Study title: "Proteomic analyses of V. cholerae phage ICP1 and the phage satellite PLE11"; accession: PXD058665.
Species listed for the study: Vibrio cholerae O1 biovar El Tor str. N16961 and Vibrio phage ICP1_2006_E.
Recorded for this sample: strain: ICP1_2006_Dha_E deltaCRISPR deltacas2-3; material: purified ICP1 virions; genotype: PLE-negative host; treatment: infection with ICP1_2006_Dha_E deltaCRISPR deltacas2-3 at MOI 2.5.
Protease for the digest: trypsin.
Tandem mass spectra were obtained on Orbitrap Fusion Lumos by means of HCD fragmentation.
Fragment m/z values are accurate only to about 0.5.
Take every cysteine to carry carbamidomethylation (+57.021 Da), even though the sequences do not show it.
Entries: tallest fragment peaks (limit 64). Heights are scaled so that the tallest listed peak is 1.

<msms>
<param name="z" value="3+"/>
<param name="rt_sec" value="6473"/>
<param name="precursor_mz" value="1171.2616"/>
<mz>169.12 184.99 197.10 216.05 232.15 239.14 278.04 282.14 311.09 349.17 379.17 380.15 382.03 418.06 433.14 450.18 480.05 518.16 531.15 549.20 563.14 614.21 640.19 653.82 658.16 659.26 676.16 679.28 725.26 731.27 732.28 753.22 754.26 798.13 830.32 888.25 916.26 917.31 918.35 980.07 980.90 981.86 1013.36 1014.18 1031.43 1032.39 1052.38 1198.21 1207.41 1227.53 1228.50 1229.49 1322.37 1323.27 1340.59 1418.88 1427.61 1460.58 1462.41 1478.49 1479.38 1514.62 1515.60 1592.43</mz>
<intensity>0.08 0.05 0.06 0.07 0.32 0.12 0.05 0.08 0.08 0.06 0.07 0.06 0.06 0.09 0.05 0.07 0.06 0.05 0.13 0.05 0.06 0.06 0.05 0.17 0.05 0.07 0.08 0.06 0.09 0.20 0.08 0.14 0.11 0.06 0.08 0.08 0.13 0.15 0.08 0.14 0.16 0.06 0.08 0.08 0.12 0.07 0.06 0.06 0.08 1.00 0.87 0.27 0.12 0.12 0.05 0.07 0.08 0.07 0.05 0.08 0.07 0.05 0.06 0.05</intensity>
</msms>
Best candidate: LLTNYAPPSPTCIYYQDSSIPVNSVSIIADGR
Reliability: 90%
Mods: only the fixed ones | Theoretical neutral mass: 3510.7341 Da | Precursor error: +8.2 ppm | Intensity explained: 50% | Bonds covered: 12 of 31 | Protein: Uncharacterized protein ORF71 (ORF71, F1D193) | Precursor neutral mass: 3510.763 Da | Order not shown by the fragments: L1-A6, P7-D17, P21-V22, S26-I27, A29-D30, G31-R32
Peak assignments: 1227.53: y12, 1228.50: y12 isotope, 232.15: y2, 731.27: y7, 917.31: y9, 531.15: y5, 1031.43: y10, 418.06: y4, 1013.36: y10-H2O, 676.16: b6, 1427.61: y14, 830.32: y8, 732.28: y7 isotope, 918.35: y9 isotope, 1032.39: y10 isotope, 659.26: b6-NH3, 1515.60: y15 isotope, 614.21: y12++, 1340.59: y13, 1514.62: y15